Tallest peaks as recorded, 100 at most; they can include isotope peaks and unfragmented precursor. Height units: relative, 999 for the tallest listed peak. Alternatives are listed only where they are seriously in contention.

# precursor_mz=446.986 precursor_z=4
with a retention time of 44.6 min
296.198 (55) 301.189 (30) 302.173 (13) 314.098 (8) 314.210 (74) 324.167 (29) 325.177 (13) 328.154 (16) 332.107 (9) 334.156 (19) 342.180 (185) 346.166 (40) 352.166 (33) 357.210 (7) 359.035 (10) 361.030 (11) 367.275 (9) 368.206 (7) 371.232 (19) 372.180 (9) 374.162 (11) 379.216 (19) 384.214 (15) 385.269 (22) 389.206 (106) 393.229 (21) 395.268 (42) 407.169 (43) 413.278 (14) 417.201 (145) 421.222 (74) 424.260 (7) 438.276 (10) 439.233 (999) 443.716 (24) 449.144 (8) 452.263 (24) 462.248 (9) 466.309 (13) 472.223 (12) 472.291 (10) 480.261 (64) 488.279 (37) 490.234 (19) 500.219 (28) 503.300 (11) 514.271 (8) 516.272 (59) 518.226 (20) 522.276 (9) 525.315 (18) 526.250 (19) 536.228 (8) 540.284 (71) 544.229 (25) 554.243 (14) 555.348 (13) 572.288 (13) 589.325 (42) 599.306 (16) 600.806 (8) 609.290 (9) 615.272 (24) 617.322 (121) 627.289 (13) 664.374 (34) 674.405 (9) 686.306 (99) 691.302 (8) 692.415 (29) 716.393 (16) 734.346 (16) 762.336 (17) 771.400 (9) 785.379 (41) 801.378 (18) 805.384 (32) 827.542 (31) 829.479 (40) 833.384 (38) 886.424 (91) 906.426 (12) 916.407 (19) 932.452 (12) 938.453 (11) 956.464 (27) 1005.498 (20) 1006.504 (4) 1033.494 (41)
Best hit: LVTVAAHHPGDFTPSVH - confident, 99%
Modified residues: none; Elemental formula: C81H121N23O23; Explained intensity: 55%
Assigned peaks: 439.233 y4, 342.180 y3, 417.201 int. AAHH, 314.210 b3, 421.222 y4-H2O, 540.284 y5, 296.198 b3-H2O, 407.169 int. HPGD, 395.268 b4-H2O, 829.479 b8, 346.166 int. AHH, 324.167 y3-H2O, 692.415 b7, 956.464 y9, 518.226 int. PGDFT, 371.232 int. VTVA, 413.278 b4, 555.348 b6, 466.309 b5-H2O, 938.453 y9-H2O, 372.180 int. HHP, 522.276 y5-H2O, 674.405 b7-H2O

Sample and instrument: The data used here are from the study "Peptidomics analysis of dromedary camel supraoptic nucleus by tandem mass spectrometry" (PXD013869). The biological material was derived from Camelus dromedarius. Conditions of this sample: run type: fraction series; material: supraoptic nucleus; setting: winter; extract: aqueous 2,5-dihydroxybenzoic acid extract, C18 HPLC fraction. Digestion protocol: none (no protease). MS used: impact HD.